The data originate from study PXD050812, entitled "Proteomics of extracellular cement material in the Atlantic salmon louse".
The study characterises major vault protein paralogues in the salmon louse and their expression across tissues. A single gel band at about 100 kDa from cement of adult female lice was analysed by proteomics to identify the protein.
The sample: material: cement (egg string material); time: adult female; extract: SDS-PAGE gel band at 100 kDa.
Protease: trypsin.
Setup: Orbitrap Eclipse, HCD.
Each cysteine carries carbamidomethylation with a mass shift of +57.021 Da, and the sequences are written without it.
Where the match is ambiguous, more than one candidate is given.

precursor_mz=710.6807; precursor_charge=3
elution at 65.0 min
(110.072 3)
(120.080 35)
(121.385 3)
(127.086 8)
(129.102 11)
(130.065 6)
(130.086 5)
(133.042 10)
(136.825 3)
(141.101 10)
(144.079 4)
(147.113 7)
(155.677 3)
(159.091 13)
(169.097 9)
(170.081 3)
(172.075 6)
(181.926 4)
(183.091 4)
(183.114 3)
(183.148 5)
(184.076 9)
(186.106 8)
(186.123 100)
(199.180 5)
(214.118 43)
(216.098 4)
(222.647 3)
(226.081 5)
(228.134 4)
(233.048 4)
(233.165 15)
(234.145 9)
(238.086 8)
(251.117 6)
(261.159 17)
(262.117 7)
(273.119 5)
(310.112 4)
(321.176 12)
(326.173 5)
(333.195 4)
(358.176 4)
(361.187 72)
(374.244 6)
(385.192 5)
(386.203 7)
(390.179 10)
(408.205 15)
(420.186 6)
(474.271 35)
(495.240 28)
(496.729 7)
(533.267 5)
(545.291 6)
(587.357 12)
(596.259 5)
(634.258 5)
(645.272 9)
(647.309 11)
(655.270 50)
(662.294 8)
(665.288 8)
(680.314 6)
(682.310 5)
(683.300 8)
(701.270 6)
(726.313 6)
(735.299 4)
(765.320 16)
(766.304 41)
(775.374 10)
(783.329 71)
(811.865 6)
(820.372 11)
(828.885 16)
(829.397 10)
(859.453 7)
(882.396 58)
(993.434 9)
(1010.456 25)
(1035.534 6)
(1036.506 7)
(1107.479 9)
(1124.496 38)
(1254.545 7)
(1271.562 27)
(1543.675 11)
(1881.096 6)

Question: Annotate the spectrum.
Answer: 186.123 -> a2, 361.187 -> b3, 783.329 -> y7, 882.396 -> y8, 655.270 -> y6, 214.118 -> b2, 766.304 -> y7-NH3, 1124.496 -> y10, 474.271 -> b4, 120.080 -> Imm-F, 495.240 -> y5, 1271.562 -> y11, 1010.456 -> y9, 261.159 -> FI internal, 765.320 -> y7-H2O, 828.885 -> y15²⁺, 408.205 -> y4, 233.165 -> FI-CO internal, 587.357 -> b5, 321.176 -> y3, 820.372 -> y15-NH3²⁺, 1543.675 -> y14, 129.102 -> y1-H2O, 390.179 -> QFN internal, 133.042 -> Imm-C(cam), 1107.479 -> y10-NH3, 234.145 -> y2, 993.434 -> y9-NH3, 262.117 -> FN internal, 1254.545 -> y11-NH3, 496.729 -> y9-H2O²⁺, 386.203 -> IGSQ internal, 147.113 -> y1, 420.186 -> GSQF internal, 374.244 -> FII internal, 273.119 -> GSQ internal, 130.086 -> y1-NH3, 216.098 -> SQ internal, 333.195 -> a3, 228.134 -> QV internal

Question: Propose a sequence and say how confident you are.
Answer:
  NVFIIGSQFNQVQCSSSSK: near certain

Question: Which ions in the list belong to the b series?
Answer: b2, b3, b4 and b5.

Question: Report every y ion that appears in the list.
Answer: y1, y2, y3, y4, y5, y6, y7, y8, y9, y10, y11, y14 and y15.

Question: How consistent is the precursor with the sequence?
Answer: The calculated m/z comes out at 710.6810, for an error of -0.4 ppm.

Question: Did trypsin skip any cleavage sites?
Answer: There are none.